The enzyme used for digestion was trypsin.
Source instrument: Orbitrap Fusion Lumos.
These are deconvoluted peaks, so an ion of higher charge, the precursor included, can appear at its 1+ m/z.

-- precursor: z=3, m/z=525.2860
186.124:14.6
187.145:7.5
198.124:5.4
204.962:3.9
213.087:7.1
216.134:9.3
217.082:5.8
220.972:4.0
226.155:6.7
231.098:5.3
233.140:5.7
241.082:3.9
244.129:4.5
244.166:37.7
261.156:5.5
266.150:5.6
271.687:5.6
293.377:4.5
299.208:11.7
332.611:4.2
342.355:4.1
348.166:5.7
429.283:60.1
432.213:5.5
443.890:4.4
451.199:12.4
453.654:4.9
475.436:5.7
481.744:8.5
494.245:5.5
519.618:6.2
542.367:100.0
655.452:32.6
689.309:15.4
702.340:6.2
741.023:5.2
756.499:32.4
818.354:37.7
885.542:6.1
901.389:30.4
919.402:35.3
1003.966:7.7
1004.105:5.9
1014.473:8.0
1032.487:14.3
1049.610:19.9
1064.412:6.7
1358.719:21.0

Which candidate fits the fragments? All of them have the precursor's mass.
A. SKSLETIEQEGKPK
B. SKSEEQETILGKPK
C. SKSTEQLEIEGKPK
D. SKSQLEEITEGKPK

It's B: SKSEEQETILGKPK. Compare the matched b and y ions: 4 for A, 14 for B, 4 for C and 4 for D.

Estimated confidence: very strong, 99%
Peak identities:
542.367 → y(5)
429.283 → y(4)
818.354 → b(7)
244.166 → y(2)
919.402 → b(8)
655.452 → y(6)
756.499 → y(7)
901.389 → b(8)-H2O
1358.719 → y(12)
689.309 → b(6)
186.124 → internal GK
1032.487 → b(9)
451.199 → b(8)-H2O²⁺
299.208 → internal LGK
216.134 → b(2)
1014.473 → b(9)-H2O
213.087 → internal ET-H2O
226.155 → y(2)-H2O
885.542 → y(8)
217.082 → internal SE
271.687 → y(5)²⁺
432.213 → b(4)
198.124 → b(2)-H2O
231.098 → internal ET